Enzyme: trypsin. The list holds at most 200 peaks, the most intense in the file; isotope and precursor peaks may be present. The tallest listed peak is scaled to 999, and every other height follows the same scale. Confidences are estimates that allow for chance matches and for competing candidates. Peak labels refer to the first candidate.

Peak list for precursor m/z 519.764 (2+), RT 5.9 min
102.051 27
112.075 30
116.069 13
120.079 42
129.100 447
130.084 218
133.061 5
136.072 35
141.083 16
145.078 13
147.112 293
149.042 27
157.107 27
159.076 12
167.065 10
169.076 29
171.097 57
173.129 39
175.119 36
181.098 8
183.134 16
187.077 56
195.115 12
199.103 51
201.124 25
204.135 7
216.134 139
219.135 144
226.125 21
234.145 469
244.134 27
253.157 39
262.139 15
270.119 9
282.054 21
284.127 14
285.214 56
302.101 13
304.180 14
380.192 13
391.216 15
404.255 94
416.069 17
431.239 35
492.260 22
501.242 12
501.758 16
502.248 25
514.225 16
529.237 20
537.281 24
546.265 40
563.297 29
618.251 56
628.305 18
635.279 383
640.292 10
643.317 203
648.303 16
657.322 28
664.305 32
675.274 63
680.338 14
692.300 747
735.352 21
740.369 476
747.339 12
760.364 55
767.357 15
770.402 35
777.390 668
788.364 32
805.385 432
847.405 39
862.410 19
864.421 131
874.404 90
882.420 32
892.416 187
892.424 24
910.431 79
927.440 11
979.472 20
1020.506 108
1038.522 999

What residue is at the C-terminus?
Lysine (K).

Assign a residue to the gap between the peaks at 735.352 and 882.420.
Gap: 147.068 | Match: phenylalanine (F) | Residue mass: 147.068

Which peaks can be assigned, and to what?
mz,ion
147.112,y1 +K
234.145,y2 +S
404.255,y4 +GI
735.352,y7 +SEN[Deamidated]
882.420,y8 +F
304.180,b2 +RF
635.279,b5 +SEN[Deamidated]
692.300,b6 +G
805.385,b7 +I
892.416,b8 +S
216.134,y2-H2O
618.251,b5-NH3
675.274,b6-NH3
788.364,b7-NH3
874.404,b8-H2O
664.305,a6
777.390,a7
864.421,a8
1038.522,precursor
173.129,IS-CO internal
201.124,IS internal
302.101,EN[Deamidated]G internal
120.079,F immonium

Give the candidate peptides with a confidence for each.
RFSEN[Deamidated]GISK (prob. 98%)

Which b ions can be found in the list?
b2, b5, b6, b7 and b8.

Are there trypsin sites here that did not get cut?
1 (after R1).

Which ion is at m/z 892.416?
At m/z 892.416: b8, corresponding to the first 8 residues (RFSENGIS), charge 1+.